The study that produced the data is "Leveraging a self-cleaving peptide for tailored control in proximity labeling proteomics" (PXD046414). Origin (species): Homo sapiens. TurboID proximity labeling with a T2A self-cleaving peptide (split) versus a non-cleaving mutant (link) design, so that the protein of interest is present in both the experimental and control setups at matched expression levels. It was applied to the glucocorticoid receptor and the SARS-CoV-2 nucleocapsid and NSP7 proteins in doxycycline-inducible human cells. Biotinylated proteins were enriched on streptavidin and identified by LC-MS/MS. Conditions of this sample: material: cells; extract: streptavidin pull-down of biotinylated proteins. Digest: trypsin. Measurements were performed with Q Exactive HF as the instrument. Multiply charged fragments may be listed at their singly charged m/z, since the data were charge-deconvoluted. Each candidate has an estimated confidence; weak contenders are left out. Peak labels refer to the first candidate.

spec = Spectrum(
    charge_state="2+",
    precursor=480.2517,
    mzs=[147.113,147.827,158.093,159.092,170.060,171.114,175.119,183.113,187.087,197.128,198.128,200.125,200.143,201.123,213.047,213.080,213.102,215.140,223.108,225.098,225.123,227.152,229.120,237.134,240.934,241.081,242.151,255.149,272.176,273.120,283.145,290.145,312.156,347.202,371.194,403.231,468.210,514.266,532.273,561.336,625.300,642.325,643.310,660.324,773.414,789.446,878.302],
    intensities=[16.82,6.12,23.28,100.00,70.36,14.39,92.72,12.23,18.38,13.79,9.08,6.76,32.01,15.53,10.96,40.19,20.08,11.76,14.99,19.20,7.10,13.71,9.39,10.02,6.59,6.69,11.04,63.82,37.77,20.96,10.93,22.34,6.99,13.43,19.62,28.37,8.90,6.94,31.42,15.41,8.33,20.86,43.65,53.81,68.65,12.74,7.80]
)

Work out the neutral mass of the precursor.
It comes to 958.489 Da, via (m/z − 1.00728) × 2.

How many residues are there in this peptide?
7 residues long.

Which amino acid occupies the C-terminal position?
Arginine, R.

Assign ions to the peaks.
175.12 -> y1 +R, 290.15 -> y2 +D, 403.23 -> y3 +I, 532.27 -> y4 +E, 660.32 -> y5 +Q, 773.41 -> y6 +L, 158.09 -> y1-NH3, 273.12 -> y2-NH3, 514.27 -> y4-H2O, 642.33 -> y5-H2O, 643.31 -> y5-NH3, 272.18 -> a2, 201.12 -> int ID-CO, 229.12 -> int ID, 242.15 -> int LQ, 371.19 -> int LQE, 159.09 -> imm. W

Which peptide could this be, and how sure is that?
WLQEIDR (secure, 99%)

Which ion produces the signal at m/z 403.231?
The ion at m/z 403.231 is y3, corresponding to the last 3 residues (IDR), charge 1+.

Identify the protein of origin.
Ras-related protein Rab-1A (RAB1A, P62820), residues 105 to 111 (shared; other genes: 2).